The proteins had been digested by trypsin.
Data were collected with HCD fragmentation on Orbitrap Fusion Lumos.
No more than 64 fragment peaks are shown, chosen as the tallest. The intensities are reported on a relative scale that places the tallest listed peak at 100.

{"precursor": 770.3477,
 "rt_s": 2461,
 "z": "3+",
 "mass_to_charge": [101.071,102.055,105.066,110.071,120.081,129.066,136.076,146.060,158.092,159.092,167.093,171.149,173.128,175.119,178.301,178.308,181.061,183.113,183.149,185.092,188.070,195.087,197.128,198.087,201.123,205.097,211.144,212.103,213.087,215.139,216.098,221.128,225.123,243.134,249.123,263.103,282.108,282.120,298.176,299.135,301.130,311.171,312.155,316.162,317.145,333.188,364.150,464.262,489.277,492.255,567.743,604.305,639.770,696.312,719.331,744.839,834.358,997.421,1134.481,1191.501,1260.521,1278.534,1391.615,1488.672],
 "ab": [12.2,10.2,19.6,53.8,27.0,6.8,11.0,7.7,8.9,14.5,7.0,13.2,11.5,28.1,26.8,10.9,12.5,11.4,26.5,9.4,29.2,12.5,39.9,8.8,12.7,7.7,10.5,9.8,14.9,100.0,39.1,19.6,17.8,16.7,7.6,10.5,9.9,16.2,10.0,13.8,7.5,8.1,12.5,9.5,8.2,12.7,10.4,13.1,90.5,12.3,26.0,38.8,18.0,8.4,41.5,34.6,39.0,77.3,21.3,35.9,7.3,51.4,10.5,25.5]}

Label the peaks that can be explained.
y1 (175.119), y3 (333.188), y5 (489.277), y6 (604.305), y7 (719.331), y8 (834.358), y9 (997.421), y10 (1134.481), y10(2+) (567.743), y11 (1191.501), y12 (1278.534), y12(2+) (639.770), y13 (1391.615), y13(2+) (696.312), y14 (1488.672), y14(2+) (744.839), b2 (243.134), y1-NH3 (158.092), y3-NH3 (316.162), y12-H2O (1260.521), b2-H2O (225.123), b3-H2O (312.155), a1 (102.055), a2 (215.139), internal-GH-CO (167.093), internal-LS-CO (173.128), internal-LS-H2O (183.113), internal-PL-CO (183.149), internal-DP-CO (185.092), internal-GH (195.087), internal-SQ-H2O (198.087), internal-LS (201.123), internal-PL (211.144), internal-DP (213.087), internal-SQ (216.098), internal-TF-CO (221.128), internal-TF (249.123), internal-FD (263.103), internal-SGH (282.120), internal-PLS (298.176), internal-SQT-H2O (299.135), internal-HY (301.130), internal-SQT (317.145), internal-TFD (364.150), internal-PLSGH (492.255), immonium Q (101.071), immonium H (110.071), immonium F (120.081), immonium Y (136.076)

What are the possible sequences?
ELSQTFDPLSGHYDDDGVSAR
ID confidence: 99%